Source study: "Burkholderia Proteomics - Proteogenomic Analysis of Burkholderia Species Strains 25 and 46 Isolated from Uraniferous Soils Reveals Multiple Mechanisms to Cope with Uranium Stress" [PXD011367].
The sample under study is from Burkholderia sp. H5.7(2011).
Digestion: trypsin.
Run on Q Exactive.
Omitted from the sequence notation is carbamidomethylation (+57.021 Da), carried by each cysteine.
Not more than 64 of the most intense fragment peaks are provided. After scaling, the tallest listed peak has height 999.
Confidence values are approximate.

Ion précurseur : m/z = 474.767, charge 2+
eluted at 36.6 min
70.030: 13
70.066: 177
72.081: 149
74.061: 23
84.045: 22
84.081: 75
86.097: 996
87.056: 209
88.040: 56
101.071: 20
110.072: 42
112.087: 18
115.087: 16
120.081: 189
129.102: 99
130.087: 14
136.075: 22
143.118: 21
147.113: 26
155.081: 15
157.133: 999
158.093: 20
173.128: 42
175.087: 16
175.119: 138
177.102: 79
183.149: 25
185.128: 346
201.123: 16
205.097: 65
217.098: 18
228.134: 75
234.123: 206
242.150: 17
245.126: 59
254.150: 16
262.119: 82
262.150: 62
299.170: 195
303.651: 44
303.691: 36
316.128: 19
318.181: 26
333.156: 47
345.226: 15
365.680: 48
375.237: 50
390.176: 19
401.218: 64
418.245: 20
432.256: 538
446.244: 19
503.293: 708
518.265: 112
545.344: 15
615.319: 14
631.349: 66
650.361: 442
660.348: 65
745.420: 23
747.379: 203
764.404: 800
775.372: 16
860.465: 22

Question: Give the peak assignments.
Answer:
175.119	y1
262.150	y2
375.237	y3
432.256	y4
503.293	y5
650.361	y6
764.404	y7
185.128	b2
299.170	b3
446.244	b4
158.093	y1-NH3
245.126	y2-NH3
747.379	y7-NH3
860.465	y8-NH3
157.133	a2
418.245	a4
173.128	int. LS-CO
201.123	int. LS
228.134	int. LN
234.123	int. NF-CO
242.150	int. AGL
262.119	int. NF
333.156	int. NFA
390.176	int. NFAG
86.097	immonium L/I
87.056	immonium N
112.087	immonium R-NH3
120.081	immonium F

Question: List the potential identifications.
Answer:
- ALNFAGLSR (99%)

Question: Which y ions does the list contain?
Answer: y1, y2, y3, y4, y5, y6 and y7.